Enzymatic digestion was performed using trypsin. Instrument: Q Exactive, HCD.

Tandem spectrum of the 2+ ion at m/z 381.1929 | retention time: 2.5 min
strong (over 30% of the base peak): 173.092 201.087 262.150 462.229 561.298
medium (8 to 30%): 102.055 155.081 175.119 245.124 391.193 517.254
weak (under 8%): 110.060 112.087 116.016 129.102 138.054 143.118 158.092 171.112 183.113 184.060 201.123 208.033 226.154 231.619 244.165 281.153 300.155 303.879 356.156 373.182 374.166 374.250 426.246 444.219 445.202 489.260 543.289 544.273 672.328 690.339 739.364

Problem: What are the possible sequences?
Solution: AEVAESR [99%]

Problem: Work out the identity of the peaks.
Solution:
mz,ion
561.298,y5
462.229,y4
173.092,a2
201.087,b2
262.150,y2
102.055,E immonium
391.193,y3
175.119,y1
245.124,y2-NH3
690.339,y6
672.328,y6-H2O
143.118,internal VA-CO
300.155,b3
158.092,y1-NH3
171.112,internal VA
544.273,y5-NH3
374.166,y3-NH3
445.202,y4-NH3
373.182,y3-H2O
112.087,R-NH3 immonium
543.289,y5-H2O
281.153,y5++
231.619,y4++
444.219,y4-H2O